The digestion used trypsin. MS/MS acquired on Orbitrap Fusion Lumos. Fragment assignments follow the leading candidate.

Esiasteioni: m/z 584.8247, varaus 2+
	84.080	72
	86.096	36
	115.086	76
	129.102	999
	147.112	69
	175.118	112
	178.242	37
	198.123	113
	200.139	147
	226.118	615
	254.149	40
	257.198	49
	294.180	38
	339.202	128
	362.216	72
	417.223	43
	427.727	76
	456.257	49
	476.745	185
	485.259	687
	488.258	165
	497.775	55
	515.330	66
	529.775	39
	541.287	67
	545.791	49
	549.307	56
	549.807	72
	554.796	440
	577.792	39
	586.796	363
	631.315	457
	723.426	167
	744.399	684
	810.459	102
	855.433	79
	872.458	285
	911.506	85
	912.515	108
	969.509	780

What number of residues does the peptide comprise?
It has 10 residues.

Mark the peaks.
175.118 → y1 +R
417.223 → y3 +NQ
488.258 → y4 +A
631.315 → y5 +E[Methyl]
744.399 → y6 +I
872.458 → y7 +Q
969.509 → y8 +P
485.259 → y8(2+)
549.307 → y9(2+) +K
200.139 → b2 +AK
855.433 → y7-17
427.727 → y7-18(2+)
476.745 → y8-17(2+)
198.123 → int(PQ-28)
226.118 → int(PQ)
339.202 → int(PQI)
84.080 → imm K-17
86.096 → imm L/I
549.807 → y9(2+) 13C

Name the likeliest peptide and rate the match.
AKPQIE[Methyl]ANQR
Certainty: fairly high